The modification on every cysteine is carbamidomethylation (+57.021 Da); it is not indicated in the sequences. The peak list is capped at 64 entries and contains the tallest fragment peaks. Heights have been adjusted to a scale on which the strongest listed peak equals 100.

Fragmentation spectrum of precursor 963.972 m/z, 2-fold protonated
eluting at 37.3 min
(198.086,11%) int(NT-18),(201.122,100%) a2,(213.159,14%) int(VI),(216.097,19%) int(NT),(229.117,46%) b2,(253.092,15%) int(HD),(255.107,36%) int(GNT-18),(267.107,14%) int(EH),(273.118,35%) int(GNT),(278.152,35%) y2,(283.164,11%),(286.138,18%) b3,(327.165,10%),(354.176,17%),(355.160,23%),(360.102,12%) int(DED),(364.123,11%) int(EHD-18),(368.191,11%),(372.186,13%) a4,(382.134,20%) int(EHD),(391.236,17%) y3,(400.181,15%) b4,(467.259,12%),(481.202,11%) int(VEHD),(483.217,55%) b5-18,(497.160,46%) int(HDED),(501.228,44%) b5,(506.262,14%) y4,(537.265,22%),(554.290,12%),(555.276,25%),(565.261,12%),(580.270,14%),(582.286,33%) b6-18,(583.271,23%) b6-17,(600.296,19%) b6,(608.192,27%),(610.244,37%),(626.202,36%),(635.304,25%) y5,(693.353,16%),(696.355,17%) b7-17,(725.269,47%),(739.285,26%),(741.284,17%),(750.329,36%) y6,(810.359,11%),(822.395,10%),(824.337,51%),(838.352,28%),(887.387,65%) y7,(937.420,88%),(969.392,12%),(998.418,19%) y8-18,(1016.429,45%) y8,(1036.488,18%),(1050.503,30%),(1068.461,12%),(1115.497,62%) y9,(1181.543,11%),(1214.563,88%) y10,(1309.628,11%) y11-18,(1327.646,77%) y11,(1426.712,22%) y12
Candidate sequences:
#1 DLGNTVIVVEHDEDIMK	0.99
Mods: none; Chemical formula: C82H135N21O30S; Calculated mass: 1925.9404 Da; Matched intensity: 64%; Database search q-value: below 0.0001; Organism: Flavobacterium johnsoniae; Observed mass: 1925.929 Da; Residues whose order the peaks leave open: D1-L2, M16-K17

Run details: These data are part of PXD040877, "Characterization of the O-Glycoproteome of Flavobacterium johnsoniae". Organism of origin: Flavobacterium johnsoniae UW101. Experimental condition: strain: UW101; material: soluble fraction; extract: SDS-PAGE gel bands, trypsin digest. Cleaved with trypsin. Spectrometer: Orbitrap Fusion Lumos.